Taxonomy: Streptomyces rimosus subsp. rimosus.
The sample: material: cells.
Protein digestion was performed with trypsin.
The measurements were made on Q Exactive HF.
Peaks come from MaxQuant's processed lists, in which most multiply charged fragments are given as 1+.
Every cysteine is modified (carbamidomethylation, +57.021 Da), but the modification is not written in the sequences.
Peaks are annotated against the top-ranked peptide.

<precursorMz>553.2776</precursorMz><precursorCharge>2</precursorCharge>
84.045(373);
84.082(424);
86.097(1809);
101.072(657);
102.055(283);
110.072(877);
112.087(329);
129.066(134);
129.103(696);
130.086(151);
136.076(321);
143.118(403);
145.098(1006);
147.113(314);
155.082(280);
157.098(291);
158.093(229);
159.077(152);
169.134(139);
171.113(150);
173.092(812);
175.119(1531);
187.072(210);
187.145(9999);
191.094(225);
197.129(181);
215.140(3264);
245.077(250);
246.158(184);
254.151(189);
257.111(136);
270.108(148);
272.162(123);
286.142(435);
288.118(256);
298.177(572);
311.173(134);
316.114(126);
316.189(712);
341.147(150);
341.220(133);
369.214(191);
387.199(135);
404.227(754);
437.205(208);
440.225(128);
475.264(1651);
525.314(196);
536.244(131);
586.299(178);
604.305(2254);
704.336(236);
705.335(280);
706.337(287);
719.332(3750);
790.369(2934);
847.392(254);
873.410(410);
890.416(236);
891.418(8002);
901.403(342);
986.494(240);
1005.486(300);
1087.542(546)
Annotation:
  84.045 E-H2O immonium
  86.097 L/I immonium
  102.055 E immonium
  112.087 R-NH3 immonium
  145.098 internal-TA-CO
  155.082 internal-TA-H2O
  158.093 y1-NH3+
  159.077 internal-AS
  173.092 internal-TA
  175.119 y1+
  187.072 internal-AD
  187.145 a2+
  197.129 b2-H2O+
  215.140 b2+
  245.077 internal-DE
  246.158 y2+
  270.108 internal-TAD-H2O
  288.118 internal-TAD
  298.177 b3-H2O+
  316.114 internal-ADE
  316.189 b3+
  369.214 b4-H2O+
  387.199 y4-NH3+
  404.227 y4+
  437.205 y9-H2O++
  475.264 y5+
  586.299 y6-H2O+
  604.305 y6+
  719.332 y7+
  790.369 y8+
  873.410 y9-H2O+
  891.418 y9+
  986.494 y10-H2O+
Best hit: TLTADEASAAR
Assignment confidence: 0.99
Chemical formula: C44H76N14O19
Bonds covered: 8 of 10
Source protein: Phenylalanine--tRNA ligase beta subunit (pheT, A0ABY3ZAC5)
Location: 814-824
Organism: Streptomyces rimosus
Residues whose order the peaks leave open: T1-L2, S8-A9